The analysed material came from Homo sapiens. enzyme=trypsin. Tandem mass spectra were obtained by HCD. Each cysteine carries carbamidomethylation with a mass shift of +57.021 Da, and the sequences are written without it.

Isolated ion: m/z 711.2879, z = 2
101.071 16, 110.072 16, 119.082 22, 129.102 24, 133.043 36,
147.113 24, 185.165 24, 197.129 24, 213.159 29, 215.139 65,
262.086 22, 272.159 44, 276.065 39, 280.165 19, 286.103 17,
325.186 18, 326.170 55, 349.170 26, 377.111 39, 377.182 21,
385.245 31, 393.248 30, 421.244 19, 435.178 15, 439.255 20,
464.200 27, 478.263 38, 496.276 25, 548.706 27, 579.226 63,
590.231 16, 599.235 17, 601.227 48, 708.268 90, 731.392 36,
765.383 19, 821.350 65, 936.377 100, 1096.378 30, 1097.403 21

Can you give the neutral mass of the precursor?
1420.561 Da. Working: subtract the proton mass 1.00728 from the m/z, then multiply by 2.

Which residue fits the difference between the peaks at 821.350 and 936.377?
Delta = 115.027; match: aspartate (D) (residue mass 115.027).

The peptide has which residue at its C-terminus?
That is lysine (K).

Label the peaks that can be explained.
936.38 [y8], 708.27 [y6], 215.14 [internal LT], 821.35 [y7], 579.23 [y5], 326.17 [b3], 601.23 [b5], 377.11 [internal TCD], 276.07 [internal CD], 133.04 [C(cam) immonium], 548.71 [y9++], 464.20 [y4], 349.17 [y3], 129.10 [y1-H2O], 147.11 [y1], 197.13 [a2], 262.09 [internal TC], 599.24 [y10++], 101.07 [Q immonium], 590.23 [y10-H2O++]

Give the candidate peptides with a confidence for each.
(pyro)-QLTCDLEDDSDK
Conf.: 0.99

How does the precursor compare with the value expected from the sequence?
The calculated m/z equals 711.2905; accordingly, the error equals -3.6 ppm.

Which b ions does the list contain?
b3 and b5.

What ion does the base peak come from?
m/z 936.377, ion y8, the last 8 residues (DLEDDSDK), charge 1+.

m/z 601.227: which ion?
m/z 601.227 is due to b5, that is, the first 5 residues (QLTCD), charge 1+.